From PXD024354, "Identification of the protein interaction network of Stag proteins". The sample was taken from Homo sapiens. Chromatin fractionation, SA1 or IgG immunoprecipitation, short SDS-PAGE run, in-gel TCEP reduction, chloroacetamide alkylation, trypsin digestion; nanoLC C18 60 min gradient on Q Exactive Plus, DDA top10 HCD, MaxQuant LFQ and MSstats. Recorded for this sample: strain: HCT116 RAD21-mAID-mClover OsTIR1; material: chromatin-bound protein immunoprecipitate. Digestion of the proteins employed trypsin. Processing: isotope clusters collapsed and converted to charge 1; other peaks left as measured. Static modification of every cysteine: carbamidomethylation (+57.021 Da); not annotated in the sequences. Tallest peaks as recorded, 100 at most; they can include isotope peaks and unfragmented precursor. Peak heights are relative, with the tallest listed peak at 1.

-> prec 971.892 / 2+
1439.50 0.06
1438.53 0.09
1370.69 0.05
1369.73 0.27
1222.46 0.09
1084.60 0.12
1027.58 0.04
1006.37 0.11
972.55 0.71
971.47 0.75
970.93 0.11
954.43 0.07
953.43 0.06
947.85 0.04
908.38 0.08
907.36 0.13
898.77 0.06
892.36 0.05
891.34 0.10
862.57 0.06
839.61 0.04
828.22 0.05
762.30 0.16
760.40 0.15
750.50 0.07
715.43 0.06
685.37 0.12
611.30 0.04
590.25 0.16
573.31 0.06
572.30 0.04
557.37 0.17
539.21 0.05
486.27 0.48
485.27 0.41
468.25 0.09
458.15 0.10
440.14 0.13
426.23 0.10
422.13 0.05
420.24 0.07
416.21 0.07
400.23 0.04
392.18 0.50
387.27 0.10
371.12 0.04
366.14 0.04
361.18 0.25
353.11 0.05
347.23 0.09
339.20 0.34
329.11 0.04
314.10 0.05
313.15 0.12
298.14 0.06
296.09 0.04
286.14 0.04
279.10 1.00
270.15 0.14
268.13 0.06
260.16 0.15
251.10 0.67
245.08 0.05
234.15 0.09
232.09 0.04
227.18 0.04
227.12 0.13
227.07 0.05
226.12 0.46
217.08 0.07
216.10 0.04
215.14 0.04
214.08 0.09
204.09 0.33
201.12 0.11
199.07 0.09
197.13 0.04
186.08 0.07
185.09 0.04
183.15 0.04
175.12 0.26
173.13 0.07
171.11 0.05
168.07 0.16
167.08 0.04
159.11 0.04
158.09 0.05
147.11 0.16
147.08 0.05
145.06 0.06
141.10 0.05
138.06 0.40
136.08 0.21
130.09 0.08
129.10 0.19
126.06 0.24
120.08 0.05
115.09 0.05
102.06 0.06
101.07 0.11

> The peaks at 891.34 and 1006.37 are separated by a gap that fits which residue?
That is a gap of 115.03, so it matches aspartate (D) (residue mass 115.03).

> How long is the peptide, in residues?
Peptide length = 17 residues.

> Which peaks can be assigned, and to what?
279.10 is b2, 251.10 is a2, 392.18 is b3, 175.12 is y1, 361.18 is y3, 136.08 is imm. Y, 590.25 is y5, 762.30 is y7, 1006.37 is y9, 891.34 is y8, 1222.46 is y11, 1438.53 is y13, 102.06 is imm. E, 158.09 is y1-NH3

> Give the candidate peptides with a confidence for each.
DYLLSESEDEGDNDGER
Est. probability: 99%
Not ruled out: none

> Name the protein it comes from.
U3 small nucleolar RNA-associated protein 14 homolog A (UTP14A, Q9BVJ6), residues 25 to 41.